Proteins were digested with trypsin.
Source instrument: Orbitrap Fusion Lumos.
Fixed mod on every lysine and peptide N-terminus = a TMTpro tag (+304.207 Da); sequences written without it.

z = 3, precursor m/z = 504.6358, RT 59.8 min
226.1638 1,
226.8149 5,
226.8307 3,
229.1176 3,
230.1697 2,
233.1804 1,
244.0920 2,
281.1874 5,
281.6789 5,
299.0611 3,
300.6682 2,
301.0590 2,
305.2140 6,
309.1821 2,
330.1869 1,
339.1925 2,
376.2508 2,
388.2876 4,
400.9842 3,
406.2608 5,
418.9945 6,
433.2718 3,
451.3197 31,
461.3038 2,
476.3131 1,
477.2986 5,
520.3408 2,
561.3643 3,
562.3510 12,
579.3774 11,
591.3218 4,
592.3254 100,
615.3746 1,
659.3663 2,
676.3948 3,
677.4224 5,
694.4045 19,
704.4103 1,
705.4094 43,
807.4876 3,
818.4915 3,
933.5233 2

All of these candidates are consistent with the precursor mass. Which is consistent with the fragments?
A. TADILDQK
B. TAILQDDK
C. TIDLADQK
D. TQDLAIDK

Choice A (TADILDQK). Ion matches (b and y): 11 for A, 4 for B, 7 for C and 3 for D.

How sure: 99%
What each peak is:
226.1638,y1^2+
229.1176,internal DI
244.0920,internal DQ
281.6789,y2-NH3^2+
305.2140,intact tag
339.1925,y3-NH3^2+
406.2608,b1
451.3197,y1
477.2986,b2
561.3643,y2-H2O
562.3510,y2-NH3
579.3774,y2
592.3254,b3
676.3948,y3-H2O
694.4045,y3
705.4094,b4
807.4876,y4
818.4915,b5
933.5233,b6